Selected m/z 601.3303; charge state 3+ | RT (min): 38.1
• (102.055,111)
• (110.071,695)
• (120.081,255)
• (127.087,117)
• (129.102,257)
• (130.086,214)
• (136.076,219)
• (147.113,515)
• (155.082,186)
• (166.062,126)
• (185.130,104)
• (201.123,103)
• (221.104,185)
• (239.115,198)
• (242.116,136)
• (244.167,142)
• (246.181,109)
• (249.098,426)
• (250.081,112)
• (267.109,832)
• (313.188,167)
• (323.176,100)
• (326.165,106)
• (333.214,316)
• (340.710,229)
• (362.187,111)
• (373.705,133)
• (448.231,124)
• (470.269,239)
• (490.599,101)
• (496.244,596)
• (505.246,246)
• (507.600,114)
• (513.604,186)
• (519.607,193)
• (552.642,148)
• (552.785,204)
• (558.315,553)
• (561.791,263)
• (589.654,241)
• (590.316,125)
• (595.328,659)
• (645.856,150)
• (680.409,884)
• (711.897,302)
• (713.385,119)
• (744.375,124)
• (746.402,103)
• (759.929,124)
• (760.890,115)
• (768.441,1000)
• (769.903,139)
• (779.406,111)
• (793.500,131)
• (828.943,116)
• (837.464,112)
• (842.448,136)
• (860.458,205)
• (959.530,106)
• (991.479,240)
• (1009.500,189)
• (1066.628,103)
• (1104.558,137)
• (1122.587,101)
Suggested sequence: EHLDRLMNLPLHSVK 0.99
Molecular formula: C79H132N24O22S
Mass error: +1.2 ppm
Explained intensity: 70%
Backbone bonds with an ion: 11 of 14
Residues whose order the peaks leave open: D4-R5, L6-M7, P10-L11
Annotation:
147.113  y1 +K
246.181  y2 +V
333.214  y3 +S
470.269  y4 +H
680.409  y6 +PL
340.710  y6^2+
793.500  y7 +L
711.897  y12^2+
768.441  y13^2+ +L
558.315  y14^3+ +H
267.109  b2 +EH
326.165  b5^2+ +LDR
448.231  b7^2+ +LM
1009.500  b8 +N
505.246  b8^2+
1122.587  b9 +L
561.791  b9^2+
129.102  y1-18
130.086  y1-17
759.929  y13-17^2+
249.098  b2-18
362.187  b3-18
746.402  b6-18
373.705  b6-18^2+
991.479  b8-18
496.244  b8-18^2+
1104.558  b9-18
552.785  b9-18^2+
769.903  b13-18^2+
102.055  a1
239.115  a2
595.328  prec-18^3+
110.071  imm(H)

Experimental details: Organism: Homo sapiens. Enzyme used for proteolysis: trypsin. Which fragmentation method? HCD.